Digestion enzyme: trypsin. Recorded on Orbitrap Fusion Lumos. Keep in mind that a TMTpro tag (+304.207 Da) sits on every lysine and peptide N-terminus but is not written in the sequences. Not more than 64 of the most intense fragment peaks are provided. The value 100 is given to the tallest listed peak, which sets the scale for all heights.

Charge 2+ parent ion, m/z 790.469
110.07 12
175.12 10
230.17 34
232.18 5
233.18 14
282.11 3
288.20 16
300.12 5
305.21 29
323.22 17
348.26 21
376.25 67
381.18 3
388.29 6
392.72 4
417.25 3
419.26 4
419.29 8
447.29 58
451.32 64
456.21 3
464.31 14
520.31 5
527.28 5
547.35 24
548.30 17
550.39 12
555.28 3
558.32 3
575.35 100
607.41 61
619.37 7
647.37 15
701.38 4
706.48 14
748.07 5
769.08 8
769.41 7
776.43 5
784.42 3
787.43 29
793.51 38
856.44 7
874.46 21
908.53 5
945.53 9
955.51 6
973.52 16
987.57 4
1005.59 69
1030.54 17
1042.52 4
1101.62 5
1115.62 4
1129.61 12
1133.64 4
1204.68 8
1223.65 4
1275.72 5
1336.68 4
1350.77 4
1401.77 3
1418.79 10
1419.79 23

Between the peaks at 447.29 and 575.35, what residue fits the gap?
The gap amounts to 128.06; the matching residue is glutamine (Q) at residue mass 128.06.

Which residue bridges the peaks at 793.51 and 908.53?
Gap 115.02: aspartate (D), residue mass 115.03.

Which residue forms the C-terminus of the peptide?
K, lysine.

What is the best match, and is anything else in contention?
1) AAQPDSVGVK - firm, 99%

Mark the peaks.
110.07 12 ?
175.12 10 ?
230.17 34 ?
232.18 5 ?
233.18 14 ?
282.11 3 internal PDS-H2O
288.20 16 ?
300.12 5 internal PDS
305.21 29 whole tag
323.22 17 ?
348.26 21 a1
376.25 67 b1
381.18 3 ?
388.29 6 ?
392.72 4 ?
417.25 3 ?
419.26 4 ?
419.29 8 a2
447.29 58 b2
451.32 64 y1
456.21 3 internal PDSVG
464.31 14 ?
520.31 5 ?
527.28 5 ?
547.35 24 a3
548.30 17 ?
550.39 12 y2
555.28 3 internal PDSVGV
558.32 3 b3-NH3
575.35 100 b3
607.41 61 y3
619.37 7 ?
647.37 15 ?
701.38 4 ?
706.48 14 y4
748.07 5 ?
769.08 8 ?
769.41 7 b5-H2O
776.43 5 ?
784.42 3 ?
787.43 29 b5
793.51 38 y5
856.44 7 b6-H2O
874.46 21 b6
908.53 5 y6
945.53 9 a7
955.51 6 b7-H2O
973.52 16 b7
987.57 4 y7-H2O
1005.59 69 y7
1030.54 17 b8
1042.52 4 ?
1101.62 5 a9
1115.62 4 ?
1129.61 12 b9
1133.64 4 y8
1204.68 8 y9
1223.65 4 ?
1275.72 5 ?
1336.68 4 ?
1350.77 4 ?
1401.77 3 ?
1418.79 10 ?
1419.79 23 ?

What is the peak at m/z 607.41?
m/z 607.41 is due to y3, that is, the last 3 residues (GVK), charge 1+.

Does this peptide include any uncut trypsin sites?
No, none.

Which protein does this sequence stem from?
E3 ubiquitin/ISG15 ligase TRIM25 (Trim25, Q61510), residues 433 to 442.

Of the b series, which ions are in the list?
b1, b2, b3, b5, b6, b7, b8 and b9.